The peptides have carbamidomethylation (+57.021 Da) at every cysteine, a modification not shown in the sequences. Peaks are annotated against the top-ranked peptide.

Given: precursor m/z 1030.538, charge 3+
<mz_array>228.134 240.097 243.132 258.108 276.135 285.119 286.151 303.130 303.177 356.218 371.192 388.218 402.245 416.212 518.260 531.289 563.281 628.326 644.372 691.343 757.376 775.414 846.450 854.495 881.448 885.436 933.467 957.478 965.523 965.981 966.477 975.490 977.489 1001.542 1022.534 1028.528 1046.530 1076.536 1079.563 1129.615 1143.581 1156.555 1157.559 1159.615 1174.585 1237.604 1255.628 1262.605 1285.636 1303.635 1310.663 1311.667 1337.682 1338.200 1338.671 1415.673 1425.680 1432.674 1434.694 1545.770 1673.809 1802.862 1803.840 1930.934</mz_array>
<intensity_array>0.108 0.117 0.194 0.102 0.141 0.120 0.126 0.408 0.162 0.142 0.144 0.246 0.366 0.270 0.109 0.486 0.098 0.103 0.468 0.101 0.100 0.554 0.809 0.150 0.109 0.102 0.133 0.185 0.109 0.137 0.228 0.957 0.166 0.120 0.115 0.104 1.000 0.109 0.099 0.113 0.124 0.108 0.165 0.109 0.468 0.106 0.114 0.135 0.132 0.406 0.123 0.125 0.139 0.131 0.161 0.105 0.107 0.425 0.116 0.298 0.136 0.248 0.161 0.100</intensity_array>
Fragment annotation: 303.18 y2 +QR; 402.25 y3 +V; 531.29 y4 +E; 644.37 y5 +L; 775.41 y6 +M; 846.45 y7 +A; 975.49 y8 +E; 1046.53 y9 +A; 1174.59 y10 +Q; 1303.64 y11 +E; 1432.67 y12 +E; 1545.77 y13 +L; 1673.81 y14 +Q; 1802.86 y15 +E; 1930.93 y16 +K; 965.98 y16++; 1143.58 y19++ +ELL; 1337.68 y22++ +FQL; 303.13 b3 +TSN; 416.21 b4 +I; 563.28 b5 +F; 691.34 b6 +Q; 933.47 b8 +LE; 1022.53 b17++; 286.15 y2-NH3; 957.48 y8-H2O; 1157.56 y10-NH3; 1285.64 y11-H2O; 1255.63 y21-NH3++; 285.12 b3-H2O; 1028.53 b9-H2O; 388.22 a4; 228.13 int NI; 240.10 int EQ-H2O; 243.13 int LE; 258.11 int EQ; 276.14 int FQ; 356.22 int LEL; 371.19 int QLE; 518.26 int FQLE; 966.48 y16++ isotope
Suggested sequence: TSNIFQLELLKEQLEEQAEAMLEVQR
ID confidence: near certain, 99%
Other candidates: -
Formula: C134H221N35O46S
Theoretical neutral mass: 3088.5751 Da
Matched intensity: 80%
Taxon: Dreissena polymorpha
Neutral mass: 3088.592 Da
Order not shown by the fragments: T1-N3, Q25-R26

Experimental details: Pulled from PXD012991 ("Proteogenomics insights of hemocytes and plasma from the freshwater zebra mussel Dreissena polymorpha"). Species sampled: Dreissena polymorpha. The protease used was trypsin. Instrument | Q Exactive.